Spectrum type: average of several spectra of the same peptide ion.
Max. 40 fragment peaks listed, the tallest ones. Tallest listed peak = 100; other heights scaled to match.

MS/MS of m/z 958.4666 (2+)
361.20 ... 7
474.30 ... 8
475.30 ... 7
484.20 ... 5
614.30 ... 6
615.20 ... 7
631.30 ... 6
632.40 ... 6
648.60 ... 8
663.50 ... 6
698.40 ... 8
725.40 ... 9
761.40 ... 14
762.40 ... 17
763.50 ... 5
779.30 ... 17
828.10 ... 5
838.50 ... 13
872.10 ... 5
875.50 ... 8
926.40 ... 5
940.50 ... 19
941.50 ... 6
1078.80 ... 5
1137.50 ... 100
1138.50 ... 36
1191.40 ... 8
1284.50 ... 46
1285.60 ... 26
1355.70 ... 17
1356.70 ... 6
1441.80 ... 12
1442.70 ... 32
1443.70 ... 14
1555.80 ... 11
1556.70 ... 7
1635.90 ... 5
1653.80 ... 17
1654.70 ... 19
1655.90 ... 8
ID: NM(ox)VLSAFPSDLHLPDPF
Probability correct: 0.99
Molecular formula: C88H130N20O26S | Calculated monoisotopic mass: 1914.9186 Da | Share of listed intensity explained: 81% | Cleavages seen: 10 of 16 | Protein match: General negative regulator of transcription subunit 1 (not1, P87112) | Protein positions: 1849-1865 | Order not fixed by the main ion series: N1-M2, P8-D10, H12-L13, P14-D15, P16-F17
Matched peaks: 361.20 [b3]; 474.30 [b4]; 614.30 [b6-18]; 615.20 [b6-17]; 725.40 [y6]; 761.40 [b7-18]; 762.40 [b7-17]; 763.50 [b7-17 isotope]; 779.30 [b7]; 828.10 [y15^2+]; 838.50 [y7]; 1137.50 [y10]; 1138.50 [y10 isotope]; 1284.50 [y11]; 1285.60 [y11 isotope]; 1355.70 [y12]; 1356.70 [y12 isotope]; 1441.80 [b13]; 1442.70 [y13]; 1443.70 [y13 isotope]; 1555.80 [y14]; 1556.70 [y14 isotope]; 1635.90 [b15-18]; 1653.80 [b15]; 1654.70 [y15]

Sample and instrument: organism=Schizosaccharomyces pombe. Precursor fragmentation: CID. Fragment m/z values are accurate only to about 0.5.